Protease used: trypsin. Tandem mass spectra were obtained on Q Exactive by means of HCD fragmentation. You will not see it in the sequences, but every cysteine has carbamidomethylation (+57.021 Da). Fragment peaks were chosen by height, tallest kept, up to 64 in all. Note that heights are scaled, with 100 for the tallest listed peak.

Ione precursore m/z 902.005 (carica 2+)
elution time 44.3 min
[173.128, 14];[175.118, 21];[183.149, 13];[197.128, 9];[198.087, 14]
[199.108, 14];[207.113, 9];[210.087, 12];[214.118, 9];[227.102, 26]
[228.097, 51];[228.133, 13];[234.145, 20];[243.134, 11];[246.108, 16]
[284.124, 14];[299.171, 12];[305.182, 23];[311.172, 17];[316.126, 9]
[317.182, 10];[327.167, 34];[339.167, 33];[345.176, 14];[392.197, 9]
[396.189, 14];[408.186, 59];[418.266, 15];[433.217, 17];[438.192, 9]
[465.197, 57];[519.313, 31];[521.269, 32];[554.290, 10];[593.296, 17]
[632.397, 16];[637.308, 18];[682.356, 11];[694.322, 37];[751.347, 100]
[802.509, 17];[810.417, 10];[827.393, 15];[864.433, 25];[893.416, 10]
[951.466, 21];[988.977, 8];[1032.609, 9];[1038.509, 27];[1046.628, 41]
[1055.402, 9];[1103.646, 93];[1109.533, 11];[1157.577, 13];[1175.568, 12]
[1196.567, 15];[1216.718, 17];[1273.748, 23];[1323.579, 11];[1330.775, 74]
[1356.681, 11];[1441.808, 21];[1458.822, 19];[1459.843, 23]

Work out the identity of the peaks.
234.145 = y2; 305.182 = y3; 418.266 = y4; 519.313 = y5; 632.397 = y6; 802.509 = y8; 1046.628 = y10; 1103.646 = y11; 1216.718 = y12; 1273.748 = y13; 1330.775 = y14; 1458.822 = y15; 246.108 = b3; 345.176 = b4; 1441.808 = y15-NH3; 228.097 = b3-H2O; 327.167 = b4-H2O; 682.356 = b8-H2O; 317.182 = a4; 228.133 = internal GGL

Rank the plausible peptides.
{"GSTVQGGLGPFGLITLASK": "very strong"}

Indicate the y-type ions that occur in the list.
y2, y3, y4, y5, y6, y8, y10, y11, y12, y13, y14 and y15.